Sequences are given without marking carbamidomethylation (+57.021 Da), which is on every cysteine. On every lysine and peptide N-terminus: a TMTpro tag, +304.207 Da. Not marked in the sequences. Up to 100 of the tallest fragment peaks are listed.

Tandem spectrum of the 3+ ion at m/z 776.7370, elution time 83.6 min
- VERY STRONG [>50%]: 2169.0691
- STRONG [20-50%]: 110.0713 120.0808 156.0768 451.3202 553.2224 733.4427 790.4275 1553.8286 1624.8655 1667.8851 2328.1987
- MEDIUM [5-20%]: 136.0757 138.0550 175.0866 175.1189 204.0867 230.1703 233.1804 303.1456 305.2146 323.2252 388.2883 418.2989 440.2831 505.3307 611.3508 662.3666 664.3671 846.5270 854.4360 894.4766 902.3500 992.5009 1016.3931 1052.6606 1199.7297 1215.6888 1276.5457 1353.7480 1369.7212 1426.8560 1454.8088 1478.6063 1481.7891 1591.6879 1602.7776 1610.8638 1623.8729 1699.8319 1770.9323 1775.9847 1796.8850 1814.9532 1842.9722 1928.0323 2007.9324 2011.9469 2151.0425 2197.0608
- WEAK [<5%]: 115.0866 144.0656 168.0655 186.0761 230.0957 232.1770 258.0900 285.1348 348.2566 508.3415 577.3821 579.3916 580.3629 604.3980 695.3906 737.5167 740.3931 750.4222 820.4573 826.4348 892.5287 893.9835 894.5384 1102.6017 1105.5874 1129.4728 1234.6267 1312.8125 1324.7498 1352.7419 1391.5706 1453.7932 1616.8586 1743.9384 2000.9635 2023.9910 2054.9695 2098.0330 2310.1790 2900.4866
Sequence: KISDFLNSFDMSCR - near certain
Modified residues: only the fixed ones; Precursor mass error: -0.3 ppm; Bonds covered: 9 of 13; Protein: Protein BRICK1 (Brk1, A6IBT1); Protein positions: 31-44; Organism: Rattus norvegicus; Precursor neutral mass: 2327.189 Da; Residues the ladder does not order: S8-D10, M11-C13
Peak annotations: [(2328.1987, "precursor"), (553.2224, "y(4)"), (120.0808, "imm(F)"), (1276.5457, "y(10)"), (1052.6606, "b(4)"), (305.2146, "tag ion"), (1775.9847, "b(10)"), (1016.3931, "y(8)"), (1478.6063, "y(12)"), (175.1189, "y(1)"), (1199.7297, "b(5)"), (1591.6879, "y(13)"), (902.3500, "y(7)"), (1426.8560, "b(7)"), (1312.8125, "b(6)"), (1129.4728, "y(9)"), (737.5167, "b(1)"), (1391.5706, "y(11)")]

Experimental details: This sample is of Rattus norvegicus origin. Sample details: material: hippocampus; time: aged (70 weeks old at start); tmt mix: ethanol gavage and water gavage rats; fraction: 21. Protein cleavage by trypsin. MS instrument: Q Exactive HF.